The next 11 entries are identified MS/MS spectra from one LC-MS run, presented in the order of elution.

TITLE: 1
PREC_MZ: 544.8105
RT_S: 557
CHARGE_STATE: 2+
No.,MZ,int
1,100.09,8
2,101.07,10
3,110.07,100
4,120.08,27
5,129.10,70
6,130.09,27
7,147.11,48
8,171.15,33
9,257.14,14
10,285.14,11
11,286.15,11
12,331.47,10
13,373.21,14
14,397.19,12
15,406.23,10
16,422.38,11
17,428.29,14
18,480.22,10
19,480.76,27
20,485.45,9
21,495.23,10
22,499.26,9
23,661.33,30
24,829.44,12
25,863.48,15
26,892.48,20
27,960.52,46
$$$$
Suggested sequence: KPGYTNPALK
Reliability: good, 90%
Close rivals: none found
Precursor mass error: +3.5 ppm
Explained intensity: 47%
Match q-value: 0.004
Protein match: Mitochondrial import inner membrane translocase subunit TIM54 (TIM54, P47045)
Order not fixed by the main ion series: G3-N6, P7-A8
Explained peaks: [(129.10, "y1-H2O"), (130.09, "y1-NH3"), (147.11, "y1"), (428.29, "y4"), (480.76, "y9^2+"), (661.33, "b6"), (829.44, "b8"), (863.48, "y8"), (960.52, "y9")]

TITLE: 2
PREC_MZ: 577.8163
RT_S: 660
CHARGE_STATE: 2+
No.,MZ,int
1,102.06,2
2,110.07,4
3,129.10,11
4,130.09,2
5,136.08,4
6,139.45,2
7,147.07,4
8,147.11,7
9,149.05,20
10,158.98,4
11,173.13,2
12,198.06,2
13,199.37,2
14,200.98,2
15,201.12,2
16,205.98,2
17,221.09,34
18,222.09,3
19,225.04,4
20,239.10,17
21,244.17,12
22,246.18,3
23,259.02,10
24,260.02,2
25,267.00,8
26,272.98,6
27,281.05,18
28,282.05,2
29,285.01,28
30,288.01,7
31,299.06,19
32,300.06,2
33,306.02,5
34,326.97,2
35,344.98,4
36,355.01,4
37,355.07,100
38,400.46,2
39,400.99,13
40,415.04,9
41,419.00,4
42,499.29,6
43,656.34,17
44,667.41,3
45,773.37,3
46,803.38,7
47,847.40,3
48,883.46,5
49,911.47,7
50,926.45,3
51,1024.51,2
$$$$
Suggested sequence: SRSPLDPSAPK
Reliability: good, 90%
Close rivals: none found
Precursor mass error: +7.7 ppm
Explained intensity: 15%
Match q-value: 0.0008
Protein match: Protein ATP11, mitochondrial (ATP11, P32453)
Order not fixed by the main ion series: S1-D6, P7-A9
Explained peaks: [(129.10, "y1-H2O"), (130.09, "y1-NH3"), (147.11, "y1"), (244.17, "y2"), (499.29, "y5"), (656.34, "b6"), (883.46, "a9"), (911.47, "b9")]

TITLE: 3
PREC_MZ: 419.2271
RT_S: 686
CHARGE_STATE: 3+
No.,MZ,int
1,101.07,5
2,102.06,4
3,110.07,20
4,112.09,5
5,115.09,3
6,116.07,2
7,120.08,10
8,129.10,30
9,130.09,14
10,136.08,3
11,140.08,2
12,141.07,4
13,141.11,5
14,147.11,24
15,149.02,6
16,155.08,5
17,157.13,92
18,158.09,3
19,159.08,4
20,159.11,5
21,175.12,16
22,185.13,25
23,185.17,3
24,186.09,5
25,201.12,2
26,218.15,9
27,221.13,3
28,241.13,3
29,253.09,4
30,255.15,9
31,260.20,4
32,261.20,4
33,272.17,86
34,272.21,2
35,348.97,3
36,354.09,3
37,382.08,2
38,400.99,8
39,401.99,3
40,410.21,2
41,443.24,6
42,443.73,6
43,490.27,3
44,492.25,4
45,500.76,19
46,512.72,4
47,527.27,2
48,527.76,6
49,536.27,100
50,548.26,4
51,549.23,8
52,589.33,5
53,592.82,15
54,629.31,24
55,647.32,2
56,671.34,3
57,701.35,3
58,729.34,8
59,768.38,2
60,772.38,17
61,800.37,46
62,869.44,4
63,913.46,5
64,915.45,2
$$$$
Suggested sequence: ALANTRPMEPR
Reliability: firm, 99%
Close rivals: none found
Precursor mass error: +7.3 ppm
Explained intensity: 59%
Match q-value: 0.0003
Protein match: Ubiquinone biosynthesis protein COQ4, mitochondrial (COQ4, O13525)
Order not fixed by the main ion series: T5-R6, P7-E9
Explained peaks: [(102.06, "E immonium"), (112.09, "R-NH3 immonium"), (157.13, "a2"), (158.09, "y1-NH3"), (175.12, "y1"), (185.13, "b2"), (186.09, "int AN"), (255.15, "y2-NH3"), (272.17, "y2"), (443.24, "int ANTR"), (443.73, "y7^2+"), (492.25, "y8-NH3^2+"), (500.76, "y8^2+"), (527.27, "y9-H2O^2+"), (527.76, "y9-NH3^2+"), (536.27, "y9^2+"), (592.82, "y10^2+"), (629.31, "y5"), (768.38, "y6-NH3"), (869.44, "y7-NH3")]

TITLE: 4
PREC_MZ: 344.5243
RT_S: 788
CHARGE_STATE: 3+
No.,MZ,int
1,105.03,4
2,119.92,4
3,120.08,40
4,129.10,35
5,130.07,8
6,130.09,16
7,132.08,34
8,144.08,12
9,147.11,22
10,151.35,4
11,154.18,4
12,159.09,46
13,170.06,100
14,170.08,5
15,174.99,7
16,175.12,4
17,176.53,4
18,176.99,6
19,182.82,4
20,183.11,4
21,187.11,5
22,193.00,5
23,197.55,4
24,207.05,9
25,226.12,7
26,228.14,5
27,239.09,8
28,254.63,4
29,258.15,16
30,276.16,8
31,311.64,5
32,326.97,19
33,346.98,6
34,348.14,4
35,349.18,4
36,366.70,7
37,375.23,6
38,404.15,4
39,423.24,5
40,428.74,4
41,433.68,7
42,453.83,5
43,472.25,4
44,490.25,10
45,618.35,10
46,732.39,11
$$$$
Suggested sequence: WLNKDVEK
Reliability: firm, 99%
Close rivals: none found
Precursor mass error: +6.1 ppm
Explained intensity: 35%
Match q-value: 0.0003
Protein match: MICOS subunit MIC26 (MIC26, P50087)
Order not fixed by the main ion series: none
Explained peaks: [(129.10, "y1-H2O"), (130.09, "y1-NH3"), (147.11, "y1"), (159.09, "W immonium"), (258.15, "y2-H2O"), (276.16, "y2"), (366.70, "y6^2+"), (375.23, "y3"), (423.24, "y7^2+"), (490.25, "y4"), (618.35, "y5"), (732.39, "y6")]

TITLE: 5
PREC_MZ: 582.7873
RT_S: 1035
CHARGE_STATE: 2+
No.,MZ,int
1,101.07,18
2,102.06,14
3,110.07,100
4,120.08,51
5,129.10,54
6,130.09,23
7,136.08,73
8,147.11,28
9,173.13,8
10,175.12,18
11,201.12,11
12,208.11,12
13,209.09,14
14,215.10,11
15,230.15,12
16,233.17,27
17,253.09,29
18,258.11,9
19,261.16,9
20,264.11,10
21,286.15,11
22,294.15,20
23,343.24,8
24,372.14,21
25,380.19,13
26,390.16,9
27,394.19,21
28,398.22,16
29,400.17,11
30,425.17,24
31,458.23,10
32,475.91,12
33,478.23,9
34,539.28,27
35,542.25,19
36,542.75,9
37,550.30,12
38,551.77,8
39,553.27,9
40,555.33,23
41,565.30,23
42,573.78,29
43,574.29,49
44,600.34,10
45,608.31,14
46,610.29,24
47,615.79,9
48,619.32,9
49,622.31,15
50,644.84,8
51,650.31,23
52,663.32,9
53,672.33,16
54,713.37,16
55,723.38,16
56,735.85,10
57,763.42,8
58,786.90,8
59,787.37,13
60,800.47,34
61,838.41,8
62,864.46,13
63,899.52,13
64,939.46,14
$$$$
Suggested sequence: QPTDLAYNSR
Reliability: firm, 99%
Close rivals: none found
Precursor mass error: +2.5 ppm
Explained intensity: 22%
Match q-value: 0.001
Protein match: MIOREX complex component 6 (MRX6, P48564)
Order not fixed by the main ion series: Q1-P2, A6-S9
Explained peaks: [(101.07, "a1"), (136.08, "Y immonium"), (175.12, "y1"), (208.11, "b2-H2O"), (209.09, "b2-NH3"), (425.17, "b4-NH3"), (573.78, "precursor-H2O^2+"), (608.31, "b6-H2O"), (610.29, "y5"), (723.38, "y6"), (838.41, "y7"), (939.46, "y8")]

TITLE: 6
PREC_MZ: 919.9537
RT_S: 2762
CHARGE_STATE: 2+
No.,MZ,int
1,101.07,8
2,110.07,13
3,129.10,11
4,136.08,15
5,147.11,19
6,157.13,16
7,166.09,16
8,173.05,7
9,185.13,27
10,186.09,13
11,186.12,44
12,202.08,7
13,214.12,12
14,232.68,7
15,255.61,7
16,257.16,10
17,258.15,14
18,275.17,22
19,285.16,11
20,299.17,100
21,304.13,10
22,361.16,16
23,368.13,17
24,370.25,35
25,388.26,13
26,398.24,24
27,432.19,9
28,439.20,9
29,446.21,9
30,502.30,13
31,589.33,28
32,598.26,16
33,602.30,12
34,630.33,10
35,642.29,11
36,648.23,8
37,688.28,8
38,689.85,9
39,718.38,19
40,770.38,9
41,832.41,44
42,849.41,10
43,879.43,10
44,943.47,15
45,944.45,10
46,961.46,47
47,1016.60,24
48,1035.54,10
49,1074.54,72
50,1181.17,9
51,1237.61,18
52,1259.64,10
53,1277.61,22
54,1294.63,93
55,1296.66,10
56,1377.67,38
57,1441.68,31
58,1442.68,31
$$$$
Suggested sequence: LANVM(ox)GYLENESNLQK
Reliability: firm, 99%
Close rivals: none found
Precursor mass error: +2.6 ppm
Explained intensity: 79%
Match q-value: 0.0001
Protein match: Dynamin-like GTPase MGM1, mitochondrial (MGM1, P32266)
Order not fixed by the main ion series: L1-A2
Explained peaks: [(101.07, "Q immonium"), (129.10, "y1-H2O"), (136.08, "Y immonium"), (147.11, "y1"), (157.13, "a2"), (185.13, "b2"), (186.09, "int AN"), (186.12, "int NV-CO"), (202.08, "int SN"), (214.12, "int NV"), (257.16, "y2-H2O"), (258.15, "y2-NH3"), (275.17, "y2"), (285.16, "int ANV"), (299.17, "b3"), (304.13, "int VM(ox)G"), (361.16, "int NVM(ox)"), (368.13, "int M(ox)GY"), (370.25, "y3-H2O"), (388.26, "y3"), (398.24, "b4"), (502.30, "y4"), (589.33, "y5"), (602.30, "b6"), (718.38, "y6"), (832.41, "y7"), (944.45, "y8-NH3"), (961.46, "y8"), (1074.54, "y9"), (1237.61, "y10"), (1277.61, "y11-NH3"), (1294.63, "y11"), (1377.67, "y12-CH4SO"), (1441.68, "y12"), (1442.68, "y12 iso1")]

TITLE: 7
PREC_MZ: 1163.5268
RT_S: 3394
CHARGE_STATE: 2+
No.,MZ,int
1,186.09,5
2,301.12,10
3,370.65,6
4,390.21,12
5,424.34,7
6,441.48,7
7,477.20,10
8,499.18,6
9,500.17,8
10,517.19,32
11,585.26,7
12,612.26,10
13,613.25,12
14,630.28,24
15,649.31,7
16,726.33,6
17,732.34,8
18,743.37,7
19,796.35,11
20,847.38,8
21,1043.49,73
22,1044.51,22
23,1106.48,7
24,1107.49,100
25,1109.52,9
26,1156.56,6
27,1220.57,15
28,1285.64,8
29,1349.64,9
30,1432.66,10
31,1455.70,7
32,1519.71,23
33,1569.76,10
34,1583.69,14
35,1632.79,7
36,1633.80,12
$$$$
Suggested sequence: TDNADILSM(ox)EIPVDM(ox)MQSAGR
Reliability: good, 85%
Close rivals: anything else (speculative, 15%)
Precursor mass error: +4.5 ppm
Explained intensity: 66%
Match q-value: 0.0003
Protein match: Small ribosomal subunit protein bS21m (MRP21, P38175)
Order not fixed by the main ion series: T1-D5, S8-M9, P12-D14, M16-Q17, S18-R21
Explained peaks: [(186.09, "int NA"), (301.12, "int DNA"), (390.21, "y4"), (477.20, "int LSM(ox)E"), (499.18, "b5-H2O"), (500.17, "b5-NH3"), (517.19, "b5"), (612.26, "b6-H2O"), (613.25, "b6-NH3"), (630.28, "b6"), (649.31, "y6"), (726.33, "b7-NH3"), (743.37, "b7"), (796.35, "y7"), (847.38, "y8-CH4SO"), (1106.48, "b10"), (1107.49, "y10"), (1220.57, "y11"), (1285.64, "y12-CH4SO"), (1349.64, "y12"), (1432.66, "y13-CH4SO"), (1583.69, "y14"), (1632.79, "y15-CH4SO"), (1633.80, "y15-CH4SO iso1")]

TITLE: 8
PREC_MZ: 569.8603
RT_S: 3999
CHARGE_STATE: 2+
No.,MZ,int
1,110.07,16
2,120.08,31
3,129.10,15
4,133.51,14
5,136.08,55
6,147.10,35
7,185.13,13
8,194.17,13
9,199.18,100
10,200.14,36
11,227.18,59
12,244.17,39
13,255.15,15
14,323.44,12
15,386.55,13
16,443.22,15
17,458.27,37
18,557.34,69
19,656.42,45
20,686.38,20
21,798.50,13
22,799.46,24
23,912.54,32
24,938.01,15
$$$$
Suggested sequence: LIILVDDLPK
Reliability: good, 90%
Close rivals: none found
Precursor mass error: +4.5 ppm
Explained intensity: 41%
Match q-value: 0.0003
Protein match: Acetyl-coenzyme A synthetase 1 (ACS1, Q01574)
Order not fixed by the main ion series: V5-L8, P9-K10
Explained peaks: [(129.10, "y1-H2O"), (199.18, "a2"), (227.18, "b2"), (244.17, "y2"), (443.22, "int LVDD"), (686.38, "y6"), (799.46, "y7"), (912.54, "y8")]

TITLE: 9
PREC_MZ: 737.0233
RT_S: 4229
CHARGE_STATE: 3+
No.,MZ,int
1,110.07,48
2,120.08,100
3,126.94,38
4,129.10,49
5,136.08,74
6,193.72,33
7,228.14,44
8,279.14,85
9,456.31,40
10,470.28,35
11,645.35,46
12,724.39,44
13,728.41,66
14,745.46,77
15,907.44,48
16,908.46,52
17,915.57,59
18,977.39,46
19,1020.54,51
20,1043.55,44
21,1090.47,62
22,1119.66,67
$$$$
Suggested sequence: DNGYHNFEIVLFDHGLYR
Reliability: good, 90%
Close rivals: none found
Precursor mass error: +4.2 ppm
Explained intensity: 39%
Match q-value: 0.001
Protein match: ABC1 family protein MCP2 (MCP2, Q06567)
Order not fixed by the main ion series: D1-E8, F12-D13, H14-R18
Explained peaks: [(110.07, "H immonium"), (120.08, "F immonium"), (136.08, "Y immonium"), (645.35, "y5"), (907.44, "y7"), (977.39, "b8"), (1020.54, "y8"), (1090.47, "b9")]

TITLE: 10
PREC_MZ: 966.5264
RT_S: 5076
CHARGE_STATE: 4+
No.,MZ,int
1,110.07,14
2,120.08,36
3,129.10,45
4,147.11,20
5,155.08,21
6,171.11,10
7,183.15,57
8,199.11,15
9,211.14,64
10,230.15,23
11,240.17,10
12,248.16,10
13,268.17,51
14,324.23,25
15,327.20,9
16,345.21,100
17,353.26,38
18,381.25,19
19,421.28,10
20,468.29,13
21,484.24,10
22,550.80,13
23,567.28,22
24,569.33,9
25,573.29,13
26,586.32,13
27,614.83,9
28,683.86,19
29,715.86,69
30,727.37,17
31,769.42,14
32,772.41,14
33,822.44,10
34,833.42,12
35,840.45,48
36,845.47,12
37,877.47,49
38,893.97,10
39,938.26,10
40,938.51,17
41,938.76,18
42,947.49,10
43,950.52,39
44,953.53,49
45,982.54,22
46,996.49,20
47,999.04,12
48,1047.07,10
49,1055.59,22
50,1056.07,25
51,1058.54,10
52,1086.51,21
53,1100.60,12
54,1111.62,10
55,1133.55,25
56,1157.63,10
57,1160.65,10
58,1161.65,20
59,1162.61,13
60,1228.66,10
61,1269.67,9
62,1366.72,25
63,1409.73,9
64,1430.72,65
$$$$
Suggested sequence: LPGISETAAIFAGVDVTKEPIPIIPTVHYNM(ox)GGIPTK
Reliability: firm, 98%
Close rivals: none found
Precursor mass error: +4.5 ppm
Explained intensity: 85%
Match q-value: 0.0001
Protein match: Succinate dehydrogenase [ubiquinone] flavoprotein subunit, mitochondrial (SDH1, Q00711)
Order not fixed by the main ion series: E6-A8, A12-G13, V14-K18, P22-I23, P25-V27, N30-I34
Explained peaks: [(110.07, "H immonium"), (120.08, "F immonium"), (129.10, "y1-H2O"), (147.11, "y1"), (155.08, "int PG"), (171.11, "int GI"), (183.15, "a2"), (199.11, "int PT"), (211.14, "b2"), (230.15, "y2-H2O"), (240.17, "a3"), (248.16, "y2"), (268.17, "b3"), (324.23, "int IPI"), (327.20, "y3-H2O"), (345.21, "y3"), (353.26, "a4"), (381.25, "b4"), (421.28, "int PIPI"), (468.29, "b5"), (484.24, "int PGISE"), (567.28, "y10^2+"), (683.86, "y13-CH4SO^2+"), (715.86, "y13^2+"), (769.42, "b8"), (772.41, "y14^2+"), (822.44, "b9-H2O"), (833.42, "y8"), (840.45, "b9"), (845.47, "y16-CH4SO^2+"), (877.47, "y16^2+"), (938.26, "y36^4+"), (938.51, "y36^4+ iso1"), (938.76, "y36^4+ iso2"), (950.52, "b19^2+"), (953.53, "b10"), (982.54, "y18^2+"), (996.49, "y9"), (999.04, "b20^2+"), (1047.07, "y19^2+"), (1055.59, "b21^2+"), (1100.60, "b11"), (1133.55, "y10"), (1160.65, "b23^2+"), (1228.66, "b13"), (1269.67, "y12-CH4SO"), (1366.72, "y13-CH4SO"), (1430.72, "y13")]

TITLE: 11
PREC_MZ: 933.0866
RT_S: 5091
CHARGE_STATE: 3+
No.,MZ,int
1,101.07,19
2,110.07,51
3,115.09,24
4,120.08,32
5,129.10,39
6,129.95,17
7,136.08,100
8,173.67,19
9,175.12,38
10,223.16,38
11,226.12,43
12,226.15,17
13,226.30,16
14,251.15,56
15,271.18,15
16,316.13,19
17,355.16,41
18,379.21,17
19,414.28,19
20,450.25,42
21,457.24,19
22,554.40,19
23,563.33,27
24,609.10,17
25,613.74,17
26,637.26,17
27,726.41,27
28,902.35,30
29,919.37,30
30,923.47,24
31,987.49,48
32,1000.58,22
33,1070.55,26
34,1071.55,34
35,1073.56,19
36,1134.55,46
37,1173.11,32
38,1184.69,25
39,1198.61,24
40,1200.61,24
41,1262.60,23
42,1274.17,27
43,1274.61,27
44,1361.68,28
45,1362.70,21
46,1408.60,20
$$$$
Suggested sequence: WELNDM(ox)NPQEVYQFNM(ox)YIAGFR
Reliability: good, 90%
Close rivals: none found
Precursor mass error: +2.4 ppm
Explained intensity: 49%
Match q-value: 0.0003
Protein match: Protein MSS51, mitochondrial (MSS51, P32335)
Order not fixed by the main ion series: W1-E2, L3-N7, P8-Y12, N15-M16, G20-F21
Explained peaks: [(101.07, "Q immonium"), (120.08, "F immonium"), (136.08, "Y immonium"), (175.12, "y1"), (316.13, "b2"), (355.16, "int PQE"), (379.21, "y3"), (450.25, "y4"), (563.33, "y5"), (726.41, "y6"), (902.35, "b7-NH3"), (919.37, "b7"), (987.49, "y8"), (1070.55, "y9-CH4SO"), (1071.55, "y9-CH4SO iso1"), (1134.55, "y9"), (1198.61, "y10-CH4SO"), (1262.60, "y10"), (1361.68, "y11-CH4SO")]

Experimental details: Species of origin: Saccharomyces cerevisiae. The study screens AMPylated (and phosphorylated) proteins in yeast mitochondria from wild-type cells and cells lacking the SelO-family AMPylase Fmp40. Percoll-purified mitochondria from both strains were analysed label-free, alongside Trx3-myc pull-downs from both backgrounds. A role for Atp16 serine 29 modification in ATP synthase coupling was then tested with point mutants. Sample details: material: mitochondria; genotype: fmp40 deletion; method: Orbitrap Exploris 480, DDA positive mode. Digestion protease: trypsin. The experiment used HCD for fragmentation.